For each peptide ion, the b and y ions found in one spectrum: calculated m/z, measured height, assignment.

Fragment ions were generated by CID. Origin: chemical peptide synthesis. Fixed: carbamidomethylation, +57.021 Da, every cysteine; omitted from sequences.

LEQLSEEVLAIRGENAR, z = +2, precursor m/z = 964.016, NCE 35
360.199:210 (y3)
371.193:102 (b3)
484.277:45 (b4)
489.242:24 (y4)
500.288:24 (y9++)
546.263:419 (y5)
549.823:313 (y10++)
571.309:38 (b5)
614.344:395 (y11++)
678.865:33 (y12++)
691.388:17 (b12++)
700.351:69 (b6)
702.364:65 (y6)
722.381:93 (y13++)
778.923:153 (y14++)
784.420:39 (b14++)
815.448:106 (y7)
829.394:71 (b7)
842.952:1000 (y15++)
876.960:48 (b16++)
886.485:112 (y8)
907.474:71 (y16++)
928.462:147 (b8)
999.569:145 (y9)
1041.546:75 (b9)
1098.638:129 (y10)
1112.583:71 (b10)
1225.667:23 (b11)
1227.680:31 (y11)
1356.723:43 (y12)
1381.769:345 (b12)
1438.790:23 (b13)
1443.755:29 (y13)
1556.839:4 (y14)
1567.833:267 (b14)
1681.875:38 (b15)
1684.898:5 (y15)
1752.913:135 (b16)

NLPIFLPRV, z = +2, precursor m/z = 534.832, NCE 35
228.134:56 (b2)
274.187:10 (y2)
316.200:3 (y5++)
325.187:18 (b3)
371.240:76 (y3)
421.268:1000 (y7++)
438.271:81 (b4)
476.292:323 (b8++)
477.810:38 (y8++)
484.324:55 (y4)
585.340:20 (b5)
631.393:46 (y5)
698.424:52 (b6)
744.477:7 (y6)
795.476:2 (b7)
841.529:313 (y7)
951.577:31 (b8)

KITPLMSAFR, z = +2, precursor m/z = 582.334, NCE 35
175.119:12 (y1)
242.186:77 (b2)
277.189:5 (b5++)
306.152:3 (y5++)
322.187:30 (y2)
342.709:14 (b6++)
343.234:147 (b3)
386.225:4 (b7++)
393.224:17 (y3)
411.221:77 (y7++)
440.287:12 (b4)
461.744:213 (y8++)
480.257:78 (y4)
495.278:17 (b9++)
518.286:19 (y9++)
611.297:69 (y5)
684.411:37 (b6)
724.381:50 (y6)
771.443:13 (b7)
821.434:1000 (y7)
842.480:20 (b8)
922.482:786 (y8)
989.549:27 (b9)
1035.566:383 (y9)

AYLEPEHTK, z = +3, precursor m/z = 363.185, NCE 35
147.113:2 (y1)
193.113:2 (y3++)
235.108:885 (b2)
248.160:6 (y2)
257.635:3 (y4++)
306.161:29 (y5++)
348.192:89 (b3)
370.682:6 (y6++)
385.219:3 (y3)
420.698:6 (b7++)
427.224:1000 (y7++)
471.222:13 (b8++)
477.234:25 (b4)
508.756:41 (y8++)
514.262:3 (y4)
611.315:133 (y5)
703.330:2 (b6)
740.357:2 (y6)